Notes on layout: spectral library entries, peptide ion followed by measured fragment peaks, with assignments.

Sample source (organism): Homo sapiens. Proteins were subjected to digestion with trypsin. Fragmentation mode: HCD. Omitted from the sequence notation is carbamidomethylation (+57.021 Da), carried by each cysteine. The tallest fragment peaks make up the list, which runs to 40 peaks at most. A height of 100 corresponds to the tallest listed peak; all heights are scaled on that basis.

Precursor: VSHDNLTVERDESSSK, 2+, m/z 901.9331
906.464 (100)
898.945 (87)
892.927 (85) <precursor-H2O²⁺>
1019.500 (78)
808.882 (78) <y14²⁺>
838.442 (55)
110.071 (50) <imm(H)>
416.297 (49)
175.119 (39)
129.102 (39) <y1-H2O>
439.191 (39) <b4>
1137.526 (38) <y10>
884.427 (37)
890.438 (35)
837.891 (35)
1364.657 (35) <y12>
1141.565 (34)
852.393 (34) <y15²⁺>
758.397 (33)
760.351 (33)
786.864 (28)
995.448 (28)
837.407 (28)
800.371 (28) <y14-NH3²⁺>
537.250 (26) <y5>
859.441 (25)
824.470 (24)
666.318 (24) <b6>
253.093 (24)
408.208 (23) <y4>
1479.681 (23) <y13>
517.278 (22)
692.325 (22)
828.877 (22) <b15²⁺>
782.369 (22)
324.168 (21) <b3>
658.307 (21)
234.144 (20) <y2>
728.346 (20)
1153.579 (20)
Match confidence: near certain, 99%

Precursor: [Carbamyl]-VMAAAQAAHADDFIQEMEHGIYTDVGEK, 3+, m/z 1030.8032
345.159 (100) <b3>
274.122 (93) <b2>
432.244 (68) <y4>
416.196 (65) <b4>
981.491 (51) <y9>
333.177 (44) <y3>
1118.547 (37) <y10>
811.383 (35) <y7>
487.233 (32) <b5>
143.082 (23) <b1>
559.777 (21) <y10²⁺>
648.319 (21) <y6>
147.113 (20) <y1>
1342.585 (19) <b13>
271.140 (17) <int. AAQ>
547.271 (16) <y5>
686.327 (16) <b7>
280.141 (15) <int. AAH>
129.102 (15) <y1-H2O>
1167.515 (15) <y20²⁺>
258.144 (14) <y2-H2O>
130.086 (14) <y1-NH3>
1635.733 (14) <y14>
1099.494 (13)
1338.604 (13)
1618.714 (13) <y14-NH3>
1195.512 (13) <b12>
1238.551 (13) <y22²⁺>
1294.599 (11)
1379.650 (11)
1507.704 (11)
1025.473 (10)
1455.687 (10)
1203.556 (10)
1338.137 (10)
209.104 (10) <int. AH>
924.476 (10)
342.178 (10) <int. AAAQ>
892.753 (10)
413.215 (10)
Match confidence: near certain, 99%